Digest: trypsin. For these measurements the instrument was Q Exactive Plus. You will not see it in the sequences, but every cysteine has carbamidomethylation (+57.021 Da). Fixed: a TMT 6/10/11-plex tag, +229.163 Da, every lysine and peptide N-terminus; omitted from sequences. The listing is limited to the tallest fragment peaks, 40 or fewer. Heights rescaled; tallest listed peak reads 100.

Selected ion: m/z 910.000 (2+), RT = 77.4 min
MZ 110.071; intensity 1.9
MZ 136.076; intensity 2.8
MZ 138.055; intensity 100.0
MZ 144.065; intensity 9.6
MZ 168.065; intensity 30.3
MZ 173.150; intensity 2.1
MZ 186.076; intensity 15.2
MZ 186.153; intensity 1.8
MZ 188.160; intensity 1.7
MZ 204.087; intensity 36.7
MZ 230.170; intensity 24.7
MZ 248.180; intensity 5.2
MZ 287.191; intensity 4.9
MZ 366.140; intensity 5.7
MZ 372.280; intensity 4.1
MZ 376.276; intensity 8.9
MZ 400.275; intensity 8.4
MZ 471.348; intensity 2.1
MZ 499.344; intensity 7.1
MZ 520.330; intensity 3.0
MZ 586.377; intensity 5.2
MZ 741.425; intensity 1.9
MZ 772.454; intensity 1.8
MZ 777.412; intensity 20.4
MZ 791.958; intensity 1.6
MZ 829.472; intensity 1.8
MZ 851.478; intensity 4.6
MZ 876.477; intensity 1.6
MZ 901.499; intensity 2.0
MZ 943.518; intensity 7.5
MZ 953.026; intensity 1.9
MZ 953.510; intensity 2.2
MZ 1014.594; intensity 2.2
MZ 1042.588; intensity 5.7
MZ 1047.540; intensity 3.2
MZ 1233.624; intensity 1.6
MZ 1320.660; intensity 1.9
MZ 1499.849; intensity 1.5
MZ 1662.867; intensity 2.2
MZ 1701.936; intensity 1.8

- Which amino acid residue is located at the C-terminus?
  Lysine, written K.

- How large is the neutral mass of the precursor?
  A neutral mass of 1817.985 Da follows from (m/z − 1.00728) × 2.

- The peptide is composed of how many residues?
  It has 13 residues.

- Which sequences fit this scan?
  GLVSWGNVPCGSK
Confidence: 99%
Competing matches: nothing close

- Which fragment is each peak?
  376.28  y_1
520.33  y_3
777.41  y_5
876.48  y_6
1047.54  y_8
1233.62  y_9
1320.66  y_10
287.19  b_1
400.28  b_2
499.34  b_3
586.38  b_4
772.45  b_5
829.47  b_6
943.52  b_7
1042.59  b_8
372.28  a_2
471.35  a_3
1014.59  a_8
230.17  intact tag

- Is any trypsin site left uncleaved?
  Missed sites: 0.

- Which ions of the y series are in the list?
  y1, y3, y5, y6, y8, y9 and y10.

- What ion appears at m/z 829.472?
  That peak, m/z 829.472, is b_6: the first 6 residues (GLVSWG), charge 1+.